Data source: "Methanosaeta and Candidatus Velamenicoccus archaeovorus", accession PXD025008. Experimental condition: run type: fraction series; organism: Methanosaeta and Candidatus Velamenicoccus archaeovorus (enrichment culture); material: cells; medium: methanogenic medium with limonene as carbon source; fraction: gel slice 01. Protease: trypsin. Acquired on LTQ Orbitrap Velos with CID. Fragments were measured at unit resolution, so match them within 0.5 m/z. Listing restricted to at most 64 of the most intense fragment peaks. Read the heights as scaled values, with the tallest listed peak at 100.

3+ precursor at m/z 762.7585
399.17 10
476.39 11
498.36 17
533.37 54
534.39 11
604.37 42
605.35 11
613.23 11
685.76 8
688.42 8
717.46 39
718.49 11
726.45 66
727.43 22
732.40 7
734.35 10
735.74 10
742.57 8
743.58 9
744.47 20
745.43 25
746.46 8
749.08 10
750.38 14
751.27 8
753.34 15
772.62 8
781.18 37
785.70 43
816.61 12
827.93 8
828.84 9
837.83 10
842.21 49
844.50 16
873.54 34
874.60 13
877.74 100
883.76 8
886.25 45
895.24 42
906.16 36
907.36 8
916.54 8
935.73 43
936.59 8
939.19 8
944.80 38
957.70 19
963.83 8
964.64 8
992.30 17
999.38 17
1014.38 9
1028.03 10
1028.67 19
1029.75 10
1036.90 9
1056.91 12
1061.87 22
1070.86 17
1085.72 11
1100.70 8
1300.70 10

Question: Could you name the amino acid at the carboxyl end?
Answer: Lysine, written K.

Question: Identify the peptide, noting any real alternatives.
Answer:
1. VDALVDLPIYSGGLGVLAGDTIK (confidence 99%)

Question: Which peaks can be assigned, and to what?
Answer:
399.17 → b4
476.39 → y4
498.36 → b5
533.37 → y5
534.39 → y5 13C
604.37 → y6
605.35 → y6 13C
613.23 → b6 or b12-H2O 2+
717.46 → y7
718.49 → y7 13C
726.45 → b7
727.43 → b7 13C
732.40 → y15 2+
781.18 → y16 2+
785.70 → b16 2+
816.61 → y8
837.83 → y17 2+
842.21 → b17 2+
873.54 → y9
874.60 → y9 13C
877.74 → b18 2+
895.24 → y18 2+
906.16 → b19 2+
935.73 → y19-H2O 2+
944.80 → y19 2+
963.83 → b20 2+
992.30 → y20-H2O 2+
1014.38 → b21 2+
1036.90 → y21 2+
1070.86 → b22 2+
1100.70 → y12
1300.70 → b13

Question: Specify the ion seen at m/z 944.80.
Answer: That's y19 2+ at m/z 944.80, in other words the last 19 residues (VDLPIYSGGLGVLAGDTIK), charge 2+.

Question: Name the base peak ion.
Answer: The peak at m/z 877.74 is b18 2+: the first 18 residues (VDALVDLPIYSGGLGVLA), charge 2+.

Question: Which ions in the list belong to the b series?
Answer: b4, b5, b7, b13, b16, b17, b18, b19, b20, b21 and b22.